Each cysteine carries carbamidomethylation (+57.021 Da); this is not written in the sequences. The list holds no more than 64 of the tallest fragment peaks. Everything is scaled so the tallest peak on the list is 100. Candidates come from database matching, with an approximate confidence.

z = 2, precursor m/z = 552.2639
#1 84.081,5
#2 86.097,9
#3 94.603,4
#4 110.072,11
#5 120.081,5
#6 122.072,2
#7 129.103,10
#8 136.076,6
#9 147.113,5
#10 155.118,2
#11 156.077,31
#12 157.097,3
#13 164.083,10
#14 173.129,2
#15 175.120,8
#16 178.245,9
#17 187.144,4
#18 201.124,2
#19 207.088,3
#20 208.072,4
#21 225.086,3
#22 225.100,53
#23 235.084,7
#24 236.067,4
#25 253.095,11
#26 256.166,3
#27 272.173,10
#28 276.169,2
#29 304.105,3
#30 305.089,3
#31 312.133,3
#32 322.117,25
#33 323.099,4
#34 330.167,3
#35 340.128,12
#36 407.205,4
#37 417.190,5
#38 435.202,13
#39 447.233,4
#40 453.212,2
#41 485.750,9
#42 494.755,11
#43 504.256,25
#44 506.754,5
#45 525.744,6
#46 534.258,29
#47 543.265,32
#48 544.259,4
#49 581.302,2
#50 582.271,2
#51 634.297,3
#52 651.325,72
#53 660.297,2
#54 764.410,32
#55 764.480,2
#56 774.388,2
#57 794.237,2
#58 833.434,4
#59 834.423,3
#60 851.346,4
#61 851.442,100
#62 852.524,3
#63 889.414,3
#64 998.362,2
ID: N(+0.98)HSIFGGNTR
Probability: 0.99
PTMs: deamidation on N1
Calculated monoisotopic mass: 1102.5156 Da
Error: -2.1 ppm
Explained intensity: 70%
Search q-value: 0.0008
Observed mass: 1102.513 Da
Order taken from the database: G7-N8
Peak labels:
#1 84.081,5 = ?
#2 86.097,9 = immonium L/I
#3 94.603,4 = ?
#4 110.072,11 = immonium H
#5 120.081,5 = immonium F
#6 122.072,2 = ?
#7 129.103,10 = ?
#8 136.076,6 = ?
#9 147.113,5 = ?
#10 155.118,2 = ?
#11 156.077,31 = ?
#12 157.097,3 = ?
#13 164.083,10 = ?
#14 173.129,2 = SI-CO internal
#15 175.120,8 = y1
#16 178.245,9 = ?
#17 187.144,4 = ?
#18 201.124,2 = SI internal
#19 207.088,3 = ?
#20 208.072,4 = ?
#21 225.086,3 = ?
#22 225.100,53 = a2
#23 235.084,7 = b2-H2O
#24 236.067,4 = b2-NH3
#25 253.095,11 = b2
#26 256.166,3 = ?
#27 272.173,10 = ?
#28 276.169,2 = y2
#29 304.105,3 = ?
#30 305.089,3 = ?
#31 312.133,3 = a3
#32 322.117,25 = b3-H2O
#33 323.099,4 = b3-NH3
#34 330.167,3 = ?
#35 340.128,12 = b3
#36 407.205,4 = ?
#37 417.190,5 = ?
#38 435.202,13 = b4-H2O
#39 447.233,4 = y4
#40 453.212,2 = b4
#41 485.750,9 = y9-H2O++
#42 494.755,11 = y9++
#43 504.256,25 = y5
#44 506.754,5 = ?
#45 525.744,6 = ?
#46 534.258,29 = ?
#47 543.265,32 = precursor-H2O++
#48 544.259,4 = ?
#49 581.302,2 = ?
#50 582.271,2 = b5-H2O
#51 634.297,3 = y6-NH3
#52 651.325,72 = y6
#53 660.297,2 = ?
#54 764.410,32 = y7
#55 764.480,2 = ?
#56 774.388,2 = ?
#57 794.237,2 = ?
#58 833.434,4 = y8-H2O
#59 834.423,3 = y8-NH3
#60 851.346,4 = ?
#61 851.442,100 = y8
#62 852.524,3 = ?
#63 889.414,3 = ?
#64 998.362,2 = ?

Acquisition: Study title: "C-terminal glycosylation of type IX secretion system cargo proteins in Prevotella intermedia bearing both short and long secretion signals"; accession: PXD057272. Sample origin: Prevotella intermedia ATCC 25611 = DSM 20706. Experimental condition: strain: ATCC 25611; medium: brain-heart infusion and tryptic soy broth with hemin, vitamin K and cysteine; time: 24 h growth. The proteins were cleaved with trypsin. Spectra were acquired by HCD fragmentation; the instrument was Orbitrap Fusion Lumos.